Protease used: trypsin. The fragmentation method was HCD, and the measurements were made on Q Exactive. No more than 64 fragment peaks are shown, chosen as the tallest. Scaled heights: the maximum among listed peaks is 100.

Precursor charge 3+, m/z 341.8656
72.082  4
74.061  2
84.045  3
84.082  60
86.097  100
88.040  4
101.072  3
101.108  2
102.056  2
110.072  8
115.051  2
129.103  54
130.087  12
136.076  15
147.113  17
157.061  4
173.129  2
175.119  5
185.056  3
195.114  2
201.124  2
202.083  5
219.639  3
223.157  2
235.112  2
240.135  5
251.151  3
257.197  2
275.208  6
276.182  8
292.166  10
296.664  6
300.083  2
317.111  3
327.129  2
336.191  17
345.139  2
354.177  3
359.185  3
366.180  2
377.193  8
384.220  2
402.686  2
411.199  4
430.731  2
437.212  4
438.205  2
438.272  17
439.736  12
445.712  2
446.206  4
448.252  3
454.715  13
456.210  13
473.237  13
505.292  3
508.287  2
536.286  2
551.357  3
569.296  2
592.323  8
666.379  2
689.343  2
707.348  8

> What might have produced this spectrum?
KQTDIYKK (very high)

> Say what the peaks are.
147.11 is y1 | 74.06 is y1 2+ | 275.21 is y2 | 438.27 is y3 | 219.64 is y3 2+ | 551.36 is y4 | 276.18 is y4 2+ | 666.38 is y5 | 384.22 is y6 2+ | 448.25 is y7 2+ | 473.24 is b4 | 129.10 is y1-H2O | 130.09 is y1-NH3 | 257.20 is y2-H2O | 439.74 is y7-NH3 2+ | 240.14 is b2-NH3 | 456.21 is b4-NH3 | 569.30 is b5-NH3 | 430.73 is b7-NH3 2+ | 101.11 is a1 | 336.19 is precursor-NH3 3+ | 292.17 is int YK | 327.13 is int QTD-H2O | 345.14 is int QTD | 84.05 is immonium Q-NH3 | 84.08 is immonium K-NH3 | 86.10 is immonium L/I | 88.04 is immonium D | 101.07 is immonium Q | 136.08 is immonium Y

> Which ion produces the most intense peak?
The m/z 86.097 peak is immonium L/I, meaning the immonium ion of leucine or isoleucine.

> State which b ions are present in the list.
b4.

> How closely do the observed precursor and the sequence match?
theoretical_mz=341.8660; error=-1.0 ppm.